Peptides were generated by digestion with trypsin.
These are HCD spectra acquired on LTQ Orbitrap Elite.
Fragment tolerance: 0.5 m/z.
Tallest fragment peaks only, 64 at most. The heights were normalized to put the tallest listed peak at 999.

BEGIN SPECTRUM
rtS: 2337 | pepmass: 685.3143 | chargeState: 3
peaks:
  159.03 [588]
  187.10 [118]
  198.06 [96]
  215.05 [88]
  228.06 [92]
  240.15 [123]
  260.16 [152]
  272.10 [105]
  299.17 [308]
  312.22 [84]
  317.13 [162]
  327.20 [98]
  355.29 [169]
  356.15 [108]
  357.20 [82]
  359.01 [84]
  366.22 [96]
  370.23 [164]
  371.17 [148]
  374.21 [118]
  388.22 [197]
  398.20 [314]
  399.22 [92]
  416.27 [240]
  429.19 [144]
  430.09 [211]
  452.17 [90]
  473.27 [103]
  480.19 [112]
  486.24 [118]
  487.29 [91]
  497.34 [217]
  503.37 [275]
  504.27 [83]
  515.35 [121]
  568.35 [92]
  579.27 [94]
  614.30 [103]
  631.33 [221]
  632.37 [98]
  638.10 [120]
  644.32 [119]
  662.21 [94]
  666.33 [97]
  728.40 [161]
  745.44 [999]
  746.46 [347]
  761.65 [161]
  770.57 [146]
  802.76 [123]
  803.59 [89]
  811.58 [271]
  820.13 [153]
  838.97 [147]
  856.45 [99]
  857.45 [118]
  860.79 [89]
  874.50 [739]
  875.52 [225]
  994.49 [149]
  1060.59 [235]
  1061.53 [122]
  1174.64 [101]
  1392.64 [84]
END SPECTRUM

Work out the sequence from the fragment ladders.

Precursor at m/z 685.3143 and 3+, hence neutral mass 2052.921 Da.

Series: y; read from: C-terminus; start: water plus a proton (19.018):
y2 260.16: +241.14 = possibly K/Q + L/I
y3 388.22: +128.06 = K/Q
y4 503.37: +115.15 = D
y5 631.33: +127.96 = K/Q
y6 745.44: +114.11 = N
y7 874.50: +129.06 = E
y8 1060.59: +186.09 = W
y9 1174.64: +114.05 = N
y ion 1392.64: +218.00 = possibly A + F, or A + M(+15.99), or C + D, or M + S
Beyond the last y ion, up to the whole peptide (MH+): 661.29 = a gap (residues unknown)

b fragments, read from the N-terminus, starting with one proton (1.007):
b ion 317.13: +316.12 = a gap (residues unknown)
b ion 416.27: +99.14 = V
b ion 515.35: +99.08 = V
b ion 994.49: +479.14 = a gap (residues unknown)

The complement of y 1392.64 lies 146.95 from b 515.35: perhaps F, or M(+15.99)

Reading, N- to C-terminus: [gap 316.12]VV[gap 146.95][gap 218.00]NWEN(K/Q)D(K/Q)[gap 241.14] (unresolved stretches are given as masses).

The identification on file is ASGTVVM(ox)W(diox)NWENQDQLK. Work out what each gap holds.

ASGT weighs 316.138, for the gap of 316.12.
M(ox) weighs 147.035, for the gap of 146.95.
W(diox) weighs 218.069, for the gap of 218.00.
LK weighs 241.179, for the gap of 241.14.
Whole peptide: calculated 2052.921 Da, measured 2052.921.

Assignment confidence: 85%
Identified fragments:
m/z 260.16: y2 +LK
m/z 388.22: y3 +Q
m/z 503.37: y4 +D
m/z 631.33: y5 +Q
m/z 745.44: y6 +N
m/z 874.50: y7 +E
m/z 1060.59: y8 +W
m/z 1174.64: y9 +N
m/z 1392.64: y10 +W(diox)
m/z 770.57: y11 2+ +M(ox)
m/z 820.13: y12 2+ +V
m/z 317.13: b4
m/z 416.27: b5 +V
m/z 515.35: b6 +V
m/z 994.49: b9 +M(ox)W(diox)N
m/z 728.40: y6-NH3
m/z 856.45: y7-H2O
m/z 857.45: y7-NH3
m/z 198.06: b3-H2O
m/z 299.17: b4-H2O
m/z 398.20: b5-H2O
m/z 497.34: b6-H2O
m/z 644.32: b7-H2O
m/z 399.22: b5-H2O iso1
m/z 504.27: y4 iso1
m/z 632.37: y5 iso1
m/z 746.46: y6 iso1
m/z 875.52: y7 iso1
m/z 1061.53: y8 iso1